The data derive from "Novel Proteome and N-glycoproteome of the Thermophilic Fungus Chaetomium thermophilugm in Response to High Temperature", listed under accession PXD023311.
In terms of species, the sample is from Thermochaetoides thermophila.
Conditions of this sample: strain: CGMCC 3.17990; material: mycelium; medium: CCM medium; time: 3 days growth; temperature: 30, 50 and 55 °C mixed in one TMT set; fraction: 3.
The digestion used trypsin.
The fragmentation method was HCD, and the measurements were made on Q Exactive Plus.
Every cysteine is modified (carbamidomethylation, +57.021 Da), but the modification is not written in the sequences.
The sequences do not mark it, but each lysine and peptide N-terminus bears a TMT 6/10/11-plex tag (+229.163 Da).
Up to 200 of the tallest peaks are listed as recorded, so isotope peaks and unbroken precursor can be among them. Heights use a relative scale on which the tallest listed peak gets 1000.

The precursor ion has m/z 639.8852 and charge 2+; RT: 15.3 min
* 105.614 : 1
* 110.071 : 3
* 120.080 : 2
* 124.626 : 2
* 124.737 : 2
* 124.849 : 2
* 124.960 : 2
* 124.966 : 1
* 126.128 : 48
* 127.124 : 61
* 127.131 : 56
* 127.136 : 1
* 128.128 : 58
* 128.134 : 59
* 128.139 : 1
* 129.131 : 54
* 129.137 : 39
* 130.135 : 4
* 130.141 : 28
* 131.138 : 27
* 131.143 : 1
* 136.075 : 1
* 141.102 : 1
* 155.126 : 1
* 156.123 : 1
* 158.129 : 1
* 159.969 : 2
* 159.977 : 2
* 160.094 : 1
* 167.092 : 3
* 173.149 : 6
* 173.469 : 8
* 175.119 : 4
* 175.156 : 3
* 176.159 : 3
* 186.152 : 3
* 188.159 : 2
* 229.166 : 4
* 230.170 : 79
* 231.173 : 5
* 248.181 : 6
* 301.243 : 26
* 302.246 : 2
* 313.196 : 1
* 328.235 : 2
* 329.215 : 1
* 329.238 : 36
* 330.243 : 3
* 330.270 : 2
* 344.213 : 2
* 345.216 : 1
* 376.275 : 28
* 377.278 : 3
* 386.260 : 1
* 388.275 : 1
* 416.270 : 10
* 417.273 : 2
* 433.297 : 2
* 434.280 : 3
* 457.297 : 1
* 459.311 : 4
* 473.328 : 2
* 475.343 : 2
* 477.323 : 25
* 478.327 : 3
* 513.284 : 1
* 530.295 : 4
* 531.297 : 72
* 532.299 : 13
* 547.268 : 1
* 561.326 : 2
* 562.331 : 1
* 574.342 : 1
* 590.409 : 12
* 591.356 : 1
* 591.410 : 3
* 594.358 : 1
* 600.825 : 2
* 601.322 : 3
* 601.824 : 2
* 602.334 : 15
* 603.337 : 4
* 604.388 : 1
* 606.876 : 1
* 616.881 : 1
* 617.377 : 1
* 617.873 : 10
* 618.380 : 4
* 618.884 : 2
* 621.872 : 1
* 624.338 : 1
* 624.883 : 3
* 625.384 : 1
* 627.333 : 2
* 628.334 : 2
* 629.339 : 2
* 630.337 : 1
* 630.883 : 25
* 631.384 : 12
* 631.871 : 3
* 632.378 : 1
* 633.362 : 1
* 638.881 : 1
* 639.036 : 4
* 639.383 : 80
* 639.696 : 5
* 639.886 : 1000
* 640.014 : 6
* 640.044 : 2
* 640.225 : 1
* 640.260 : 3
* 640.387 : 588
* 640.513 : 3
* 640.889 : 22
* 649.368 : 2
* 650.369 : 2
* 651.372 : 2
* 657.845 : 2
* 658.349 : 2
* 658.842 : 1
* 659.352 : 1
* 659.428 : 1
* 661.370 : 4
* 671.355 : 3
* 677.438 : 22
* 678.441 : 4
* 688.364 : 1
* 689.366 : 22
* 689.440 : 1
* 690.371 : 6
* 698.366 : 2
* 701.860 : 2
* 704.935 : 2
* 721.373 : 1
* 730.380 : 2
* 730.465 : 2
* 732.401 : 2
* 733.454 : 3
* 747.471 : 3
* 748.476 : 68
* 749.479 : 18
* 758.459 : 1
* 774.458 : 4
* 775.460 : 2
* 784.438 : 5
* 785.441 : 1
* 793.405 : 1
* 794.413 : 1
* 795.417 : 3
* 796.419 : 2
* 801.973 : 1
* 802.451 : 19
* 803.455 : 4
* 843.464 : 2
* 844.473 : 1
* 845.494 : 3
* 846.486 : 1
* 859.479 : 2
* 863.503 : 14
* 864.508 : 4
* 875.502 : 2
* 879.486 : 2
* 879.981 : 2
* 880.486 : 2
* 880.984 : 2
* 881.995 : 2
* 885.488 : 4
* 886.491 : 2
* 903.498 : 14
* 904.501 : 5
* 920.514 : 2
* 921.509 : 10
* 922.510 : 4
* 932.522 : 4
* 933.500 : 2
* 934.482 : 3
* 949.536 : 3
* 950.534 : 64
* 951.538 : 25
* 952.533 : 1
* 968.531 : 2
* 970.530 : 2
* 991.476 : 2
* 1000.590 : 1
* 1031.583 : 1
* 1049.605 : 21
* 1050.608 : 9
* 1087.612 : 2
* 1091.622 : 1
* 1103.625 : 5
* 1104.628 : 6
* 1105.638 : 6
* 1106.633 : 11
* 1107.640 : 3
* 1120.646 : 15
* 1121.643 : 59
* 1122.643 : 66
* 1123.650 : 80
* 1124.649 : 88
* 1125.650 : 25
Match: VSDASLTK
Match confidence: 0.99
Next best: none close
PTMs: only the fixed ones; Molecular formula: C50[13C]8H101N11[15N]2O18; Theoretical neutral mass: 1277.7597 Da; Explained intensity: 62%; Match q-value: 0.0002; From protein: Coatomer subunit delta (CTHT_0026330, G0S6I4); Observed mass: 1277.756 Da
Peak labels:
- parent++, 639.886
- tag ion, 230.170
- b3, 531.297
- y5, 748.476
- y7, 950.534
- reporter ion, 127.124
- reporter ion, 128.134
- reporter ion, 128.128
- reporter ion, 127.131
- reporter ion, 129.131
- reporter ion, 126.128
- reporter ion, 129.137
- b1, 329.238
- y1, 376.275
- reporter ion, 130.141
- reporter ion, 131.138
- a1, 301.243
- parent-H2O++, 630.883
- y2, 477.323
- y7 M+1, 951.538
- b5, 689.366
- y4, 677.438
- b6, 802.451
- y5 M+1, 749.479
- b4, 602.334
- b7, 903.498
- y6, 863.503
- b3 M+1, 532.299
- y3, 590.409
- parent-H2O++ M+1, 631.384
- b2, 416.270
- b5 M+1, 690.371
- tag ion M+1, 231.173
- b6-H2O, 784.438
- b7 M+1, 904.501
- y6 M+1, 864.508
- b6 M+1, 803.455
- a5, 661.370
- y4 M+1, 678.441
- a6, 774.458
- y2-H2O, 459.311
- reporter ion, 130.135
- b7-H2O, 885.488
- y7-H2O, 932.522
- b4 M+1, 603.337
- b1 M+1, 330.243
- y2 M+1, 478.327
- y1 M+1, 377.278
- y6-H2O, 845.494
- y3 M+1, 591.410
- b5-H2O, 671.355
- a1 M+1, 302.246
- a7, 875.502
- b7-H2O M+1, 886.491
- y7-NH3, 933.500
- y5-H2O, 730.465
- b2 M+1, 417.273
- a6 M+1, 775.460
- y4-H2O, 659.428
- y7 M+2, 952.533
- a2, 388.275
- b3-H2O, 513.284
- b6-H2O M+1, 785.441
- reporter ion, 128.139
- reporter ion, 131.143
- reporter ion, 127.136
- a4, 574.342